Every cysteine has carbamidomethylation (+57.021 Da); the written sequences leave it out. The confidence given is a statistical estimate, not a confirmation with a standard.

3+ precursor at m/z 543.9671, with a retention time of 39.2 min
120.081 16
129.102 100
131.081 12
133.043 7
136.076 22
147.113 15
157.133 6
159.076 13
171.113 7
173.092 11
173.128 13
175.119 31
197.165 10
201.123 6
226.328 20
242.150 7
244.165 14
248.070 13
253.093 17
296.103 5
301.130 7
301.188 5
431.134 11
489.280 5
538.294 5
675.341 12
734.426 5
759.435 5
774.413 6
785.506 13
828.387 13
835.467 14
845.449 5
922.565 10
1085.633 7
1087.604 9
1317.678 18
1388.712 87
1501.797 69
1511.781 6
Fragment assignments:
175.119 y1
759.435 y7
1317.678 y12
1388.712 y13
1501.797 y14
538.294 p-NH3+++
242.150 internal-LAG
Peptide call: KLAGTERDLEAISAR
Posterior probability: 0.90
Could also be: nothing close
Mods: none
Formula: C68H120N22O24
Mass error: -3.1 ppm
Explained intensity: 34%
Backbone bonds with an ion: 5 of 14
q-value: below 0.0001
Organism: Rattus norvegicus
Observed mass: 1628.879 Da
Order taken from the database: G4-D8, L9-A14

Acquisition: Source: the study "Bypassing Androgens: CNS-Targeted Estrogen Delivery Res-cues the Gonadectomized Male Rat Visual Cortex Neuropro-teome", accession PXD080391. This sample is of Rattus norvegicus origin. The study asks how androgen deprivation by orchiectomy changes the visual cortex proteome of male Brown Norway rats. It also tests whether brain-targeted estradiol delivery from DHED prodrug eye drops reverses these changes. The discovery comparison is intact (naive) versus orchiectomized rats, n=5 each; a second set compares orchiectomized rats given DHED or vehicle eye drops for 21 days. Sample conditions: strain: Brown Norway; material: visual cortex; treatment: orchiectomy. The digest was prepared with trypsin. Measured on Orbitrap Exploris 480.